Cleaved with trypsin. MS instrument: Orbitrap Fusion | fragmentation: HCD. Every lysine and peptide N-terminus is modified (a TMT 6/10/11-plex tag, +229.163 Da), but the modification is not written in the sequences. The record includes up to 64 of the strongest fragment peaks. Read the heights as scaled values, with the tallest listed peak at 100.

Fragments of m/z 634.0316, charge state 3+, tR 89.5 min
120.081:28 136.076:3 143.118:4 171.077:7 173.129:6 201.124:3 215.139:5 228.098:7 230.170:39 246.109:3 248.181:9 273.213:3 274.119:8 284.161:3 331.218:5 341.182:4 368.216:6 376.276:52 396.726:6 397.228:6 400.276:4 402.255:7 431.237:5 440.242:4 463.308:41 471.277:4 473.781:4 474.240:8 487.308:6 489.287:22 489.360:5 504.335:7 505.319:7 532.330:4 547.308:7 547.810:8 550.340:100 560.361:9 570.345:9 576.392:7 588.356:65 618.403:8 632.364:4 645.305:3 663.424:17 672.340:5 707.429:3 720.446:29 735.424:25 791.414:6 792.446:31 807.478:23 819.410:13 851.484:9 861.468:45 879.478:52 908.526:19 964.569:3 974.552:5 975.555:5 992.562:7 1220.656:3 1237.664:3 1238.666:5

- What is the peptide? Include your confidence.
  TASVFGSITSGISSK
Estimated probability: 99%

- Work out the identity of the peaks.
  m/z 120.081: imm. F
m/z 173.129: internal SI-28
m/z 201.124: internal SI
m/z 215.139: internal IT
m/z 228.098: internal TSG-18
m/z 230.170: whole tag
m/z 246.109: internal TSG
m/z 331.218: b1
m/z 376.276: y1
m/z 402.255: b2
m/z 463.308: y2
m/z 471.277: b3-18
m/z 489.287: b3
m/z 532.330: y3-18
m/z 550.340: y3
m/z 560.361: a4
m/z 570.345: b4-18
m/z 588.356: b4
m/z 663.424: y4
m/z 707.429: a5
m/z 720.446: y5
m/z 735.424: b5
m/z 792.446: b6
m/z 807.478: y6
m/z 851.484: a7
m/z 861.468: b7-18
m/z 879.478: b7
m/z 908.526: y7
m/z 964.569: a8
m/z 974.552: b8-18
m/z 975.555: b8-18+i
m/z 992.562: b8
m/z 1237.664: b11

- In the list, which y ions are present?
  y1, y2, y3, y4, y5, y6 and y7.

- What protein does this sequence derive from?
  Uncharacterized protein, isoform O (BcDNA:RH27395, A0A0B4K897), residues 281 to 295 (not unique: other genes encoding it, 3).